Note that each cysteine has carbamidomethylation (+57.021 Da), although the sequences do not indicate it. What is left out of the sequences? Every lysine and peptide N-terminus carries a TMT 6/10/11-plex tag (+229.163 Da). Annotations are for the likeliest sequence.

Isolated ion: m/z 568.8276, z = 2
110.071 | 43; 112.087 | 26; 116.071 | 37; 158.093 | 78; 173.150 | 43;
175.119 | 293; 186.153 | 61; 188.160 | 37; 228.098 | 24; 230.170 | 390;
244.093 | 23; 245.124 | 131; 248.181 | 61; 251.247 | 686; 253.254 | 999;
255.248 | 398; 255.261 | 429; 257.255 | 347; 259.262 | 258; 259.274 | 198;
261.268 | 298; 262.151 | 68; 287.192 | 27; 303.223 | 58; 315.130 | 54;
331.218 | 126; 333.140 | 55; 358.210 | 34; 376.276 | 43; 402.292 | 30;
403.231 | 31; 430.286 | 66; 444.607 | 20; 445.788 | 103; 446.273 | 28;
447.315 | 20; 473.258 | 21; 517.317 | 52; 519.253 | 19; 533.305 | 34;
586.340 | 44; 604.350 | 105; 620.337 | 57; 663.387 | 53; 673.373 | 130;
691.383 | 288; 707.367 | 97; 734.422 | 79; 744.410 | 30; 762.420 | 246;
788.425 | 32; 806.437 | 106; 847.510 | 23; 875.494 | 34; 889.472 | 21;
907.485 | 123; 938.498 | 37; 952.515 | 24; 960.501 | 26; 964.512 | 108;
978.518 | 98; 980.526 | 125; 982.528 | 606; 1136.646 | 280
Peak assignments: 175.12: y1 +R, 262.15: y2 +S, 446.27: y4 +AI, 533.31: y5 +S, 620.34: y6 +S, 707.37: y7 +S, 806.44: y8 +V, 331.22: b1 +T, 430.29: b2 +V, 517.32: b3 +S, 604.35: b4 +S, 691.38: b5 +S, 762.42: b6 +A, 158.09: y1-NH3, 245.12: y2-NH3, 358.21: y3-NH3, 788.43: y8-H2O, 586.34: b4-H2O, 673.37: b5-H2O, 744.41: b6-H2O, 303.22: a1, 402.29: a2, 663.39: a5, 734.42: a6, 1136.65: precursor, 333.14: internal SSSA, 112.09: Imm-R-NH3, 230.17: tag ion
Best hit: TVSSSAISR, very strong
Mods: only the fixed ones
Elemental formula: C44[13C]4H86N13[15N]O17
Theoretical neutral mass: 1135.6400 Da
Precursor error: +0.6 ppm
Intensity explained: 35%
Source protein: FYVE-type domain-containing protein (MGAL_10B092344, A0A8B6BXM3)
Species: Mytilus galloprovincialis

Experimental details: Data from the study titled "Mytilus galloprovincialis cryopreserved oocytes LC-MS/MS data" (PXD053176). The sample was sourced from Mytilus galloprovincialis. Sample details: material: oocytes; multiplexed conditions: seawater control, DMSO 1.5 M, ethylene glycol 1.5 M, each cryoprotectant with flash freezing or monitored slow freezing; fraction: 4. Proteins were subjected to digestion with trypsin. The experiment used LTQ Orbitrap Elite as its mass spectrometer.